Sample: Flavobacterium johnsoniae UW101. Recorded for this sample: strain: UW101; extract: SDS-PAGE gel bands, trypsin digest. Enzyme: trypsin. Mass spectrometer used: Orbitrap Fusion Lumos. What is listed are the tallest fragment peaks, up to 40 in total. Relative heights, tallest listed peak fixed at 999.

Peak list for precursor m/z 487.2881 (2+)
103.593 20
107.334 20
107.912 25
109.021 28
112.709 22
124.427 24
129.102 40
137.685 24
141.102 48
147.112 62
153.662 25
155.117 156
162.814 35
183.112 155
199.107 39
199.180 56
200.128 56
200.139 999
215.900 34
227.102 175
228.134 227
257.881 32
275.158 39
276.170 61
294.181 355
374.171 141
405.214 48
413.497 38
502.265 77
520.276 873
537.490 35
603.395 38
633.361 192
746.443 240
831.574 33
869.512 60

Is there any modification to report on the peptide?
None to report.

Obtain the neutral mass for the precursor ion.
A neutral mass of 972.562 Da follows from (m/z − 1.00728) × 2.

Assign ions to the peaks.
147.112 y1
294.181 y2
520.276 y4
633.361 y5
746.443 y6
228.134 b2
129.102 y1-H2O
276.170 y2-H2O
405.214 y3-H2O
502.265 y4-H2O
200.139 a2
199.107 int(PE-CO)
227.102 int(PE)
374.171 int(PEF)

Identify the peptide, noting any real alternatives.
NIIIPEFK (99%)

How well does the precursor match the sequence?
Since the calculated m/z is 487.2895, the error works out to -2.8 ppm.